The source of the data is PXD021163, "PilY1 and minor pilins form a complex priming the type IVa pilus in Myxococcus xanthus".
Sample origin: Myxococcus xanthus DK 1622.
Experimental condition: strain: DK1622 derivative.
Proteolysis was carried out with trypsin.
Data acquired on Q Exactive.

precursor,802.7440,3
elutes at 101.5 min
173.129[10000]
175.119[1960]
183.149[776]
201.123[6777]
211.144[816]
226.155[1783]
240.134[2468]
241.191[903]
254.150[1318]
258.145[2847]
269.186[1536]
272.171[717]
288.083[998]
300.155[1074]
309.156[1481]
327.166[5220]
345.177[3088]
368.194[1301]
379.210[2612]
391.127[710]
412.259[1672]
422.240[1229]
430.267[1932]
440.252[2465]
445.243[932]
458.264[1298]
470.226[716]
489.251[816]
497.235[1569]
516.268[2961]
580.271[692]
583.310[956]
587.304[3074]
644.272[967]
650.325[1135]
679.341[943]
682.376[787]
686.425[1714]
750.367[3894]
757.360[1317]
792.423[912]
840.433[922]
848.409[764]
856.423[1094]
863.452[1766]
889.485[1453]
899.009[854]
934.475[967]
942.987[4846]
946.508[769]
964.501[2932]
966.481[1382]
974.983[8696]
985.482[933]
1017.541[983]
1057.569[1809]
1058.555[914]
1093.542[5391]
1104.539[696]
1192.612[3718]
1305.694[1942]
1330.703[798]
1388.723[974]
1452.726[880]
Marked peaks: 173.129 (a2), 175.119 (y1), 183.149 (LP-CO internal), 201.123 (b2), 211.144 (LP internal), 240.134 (b3-H2O), 254.150 (PGV internal), 258.145 (b3), 327.166 (b4-H2O), 345.177 (b4), 368.194 (PGVN internal), 379.210 (y3), 391.127 (NEM(+15.99) internal), 430.267 (a5), 440.252 (b5-H2O), 458.264 (b5), 497.235 (PGVNE internal), 516.268 (y4), 587.304 (y5), 644.272 (PGVNEM(+15.99) internal), 750.367 (y6), 848.409 (y14++), 863.452 (y7), 942.987 (y17-CH4SO++), 964.501 (y8), 974.983 (y17++), 1093.542 (y9), 1192.612 (y10), 1305.694 (y11), 1388.723 (y12-CH4SO), 1452.726 (y12)
Possible sequences:
1. SLGSLPGVNEM(+15.99)LVETLYAHGFR (99%)
Modified residues: oxidation on M11
Molecular formula: C107H168N28O33S
Precursor error: +2.2 ppm
Share of listed intensity explained: 71%
Protein: Transcription termination/antitermination protein NusA (nusA, Q1DAM8)
Protein positions: 388-409
Organism: Myxococcus xanthus
Neutral mass: 2405.210 Da
Order taken from the database: S1-L2, P6-V8, N9-E10, G20-F21
Probably mixed in: PKFTLVPPEIEAYADAHTTAPAPLFDELR, 4+, precursor 803.17. Ions: 226.155 (b2), 679.341 (y5), 686.425 (b6), 792.423 (y6), 1057.569 (y9), 1330.703 (y12)